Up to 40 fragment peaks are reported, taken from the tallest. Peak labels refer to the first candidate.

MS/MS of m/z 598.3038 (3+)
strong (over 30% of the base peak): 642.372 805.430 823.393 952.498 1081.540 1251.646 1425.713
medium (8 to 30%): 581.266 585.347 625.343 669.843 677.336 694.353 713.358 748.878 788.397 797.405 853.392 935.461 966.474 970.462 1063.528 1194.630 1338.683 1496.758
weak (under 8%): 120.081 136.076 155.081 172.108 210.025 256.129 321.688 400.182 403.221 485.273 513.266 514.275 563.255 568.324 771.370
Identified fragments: 585.347: y5, 642.372: y6, 321.688: y6++, 805.430: y7, 403.221: y7++, 952.498: y8, 1081.540: y9, 1194.630: y10, 1251.646: y11, 1338.683: y12, 669.843: y12++, 1425.713: y13, 713.358: y13++, 1496.758: y14, 748.878: y14++, 797.405: y15++, 568.324: y5-NH3, 625.343: y6-NH3, 1063.528: y9-H2O, 581.266: b7-H2O, 694.353: b8-H2O, 823.393: b9-H2O, 970.462: b10-H2O, 172.108: a2, 155.081: int. GP, 256.129: int. PAS, 400.182: int. PASSG, 513.266: int. PASSGI, 120.081: F immonium, 136.076: Y immonium
Suggested sequence: QAPASSGIEFYGPNRAK (almost certain)
Elemental formula: C79H121N23O25
Theoretical neutral mass: 1791.8904 Da
Bonds covered: 11 of 16
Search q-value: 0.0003
Source protein: Chlorophyll a-b binding protein, chloroplastic (LhcII-1.3, Q93WL4)
Location: 31-47
Organism: Chlamydomonas reinhardtii
Neutral mass: 1791.890 Da
Order not shown by the fragments: Q1-A2, P13-K17

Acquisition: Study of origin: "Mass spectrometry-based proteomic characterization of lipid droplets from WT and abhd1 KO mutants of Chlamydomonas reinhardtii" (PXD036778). The sample derives from Chlamydomonas reinhardtii. The peptides result from digestion with trypsin. Instrument: Q Exactive HF.